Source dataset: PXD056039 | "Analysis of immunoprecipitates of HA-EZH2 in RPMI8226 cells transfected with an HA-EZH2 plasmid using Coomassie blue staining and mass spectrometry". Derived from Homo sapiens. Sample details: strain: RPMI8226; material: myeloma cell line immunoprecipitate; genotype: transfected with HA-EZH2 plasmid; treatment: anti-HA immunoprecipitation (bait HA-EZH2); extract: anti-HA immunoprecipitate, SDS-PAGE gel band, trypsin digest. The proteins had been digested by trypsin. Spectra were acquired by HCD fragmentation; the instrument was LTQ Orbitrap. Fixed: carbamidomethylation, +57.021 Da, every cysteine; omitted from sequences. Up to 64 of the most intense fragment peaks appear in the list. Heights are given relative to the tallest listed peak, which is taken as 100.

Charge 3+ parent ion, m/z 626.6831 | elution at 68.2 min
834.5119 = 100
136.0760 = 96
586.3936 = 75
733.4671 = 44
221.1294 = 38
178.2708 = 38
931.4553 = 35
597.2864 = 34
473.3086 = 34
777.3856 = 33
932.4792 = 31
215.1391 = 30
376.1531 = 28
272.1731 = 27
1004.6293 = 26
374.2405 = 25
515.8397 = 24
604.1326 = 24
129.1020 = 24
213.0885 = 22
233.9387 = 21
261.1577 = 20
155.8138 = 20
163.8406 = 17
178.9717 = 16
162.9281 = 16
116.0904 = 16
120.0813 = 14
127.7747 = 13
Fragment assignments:
374.2405 y3 +VQK
473.3086 y4 +V
586.3936 y5 +I
733.4671 y6 +F
834.5119 y7 +T
1004.6293 y9 +GI
777.3856 b6
931.4553 b8 +PG
129.1020 y1-H2O
215.1391 a2
120.0813 imm. F
136.0760 imm. Y
Putative peptide: LEKDYQPGITFIVVQK (near certain, 99%)
Monoisotopic mass: 1877.0299 Da | Error: -1.3 ppm | Matched intensity: 57% | Cleavages seen: 8 of 15 | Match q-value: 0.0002 | Residues whose order the peaks leave open: L1-Q6, V14-K16